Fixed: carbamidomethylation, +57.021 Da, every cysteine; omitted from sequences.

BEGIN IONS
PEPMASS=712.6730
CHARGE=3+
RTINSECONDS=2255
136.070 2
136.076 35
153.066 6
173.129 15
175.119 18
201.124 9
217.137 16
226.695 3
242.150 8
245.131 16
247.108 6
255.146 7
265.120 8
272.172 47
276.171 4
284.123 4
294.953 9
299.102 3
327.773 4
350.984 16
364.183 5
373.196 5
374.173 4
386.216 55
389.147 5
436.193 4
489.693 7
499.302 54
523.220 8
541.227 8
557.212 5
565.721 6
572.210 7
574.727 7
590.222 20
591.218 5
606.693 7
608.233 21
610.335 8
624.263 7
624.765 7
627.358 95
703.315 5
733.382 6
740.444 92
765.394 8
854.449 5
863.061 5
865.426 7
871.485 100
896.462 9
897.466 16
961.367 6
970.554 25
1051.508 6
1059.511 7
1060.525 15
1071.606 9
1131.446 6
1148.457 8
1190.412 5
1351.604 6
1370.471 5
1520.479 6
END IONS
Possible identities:
  EYNNSPEGSSTVMLQLNPR 99%
Mods: none
Error: +0.9 ppm
Explained intensity: 73%
Taxon: Homo sapiens
Neutral mass: 2134.997 Da
Order not fixed by the main ion series: E1-N3, N4-S5, P6-S10
Ion assignments: 136.076: imm Y, 173.129: int TV-CO, 175.119: y1, 201.124: int TV, 217.137: int ML-CO, 242.150: int LQ, 245.131: int ML, 255.146: y2-NH3, 265.120: a2, 272.172: y2, 284.123: int PEG, 386.216: y3, 389.147: b3-H2O, 499.302: y4, 590.222: b5-H2O, 608.233: b5, 610.335: y5-NH3, 627.358: y5, 740.444: y6, 865.426: y16++, 871.485: y7, 961.367: b9-NH3, 970.554: y8, 1071.606: y9, 1148.457: b11-H2O

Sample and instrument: The analysed material came from Homo sapiens. The method of fragmentation was HCD.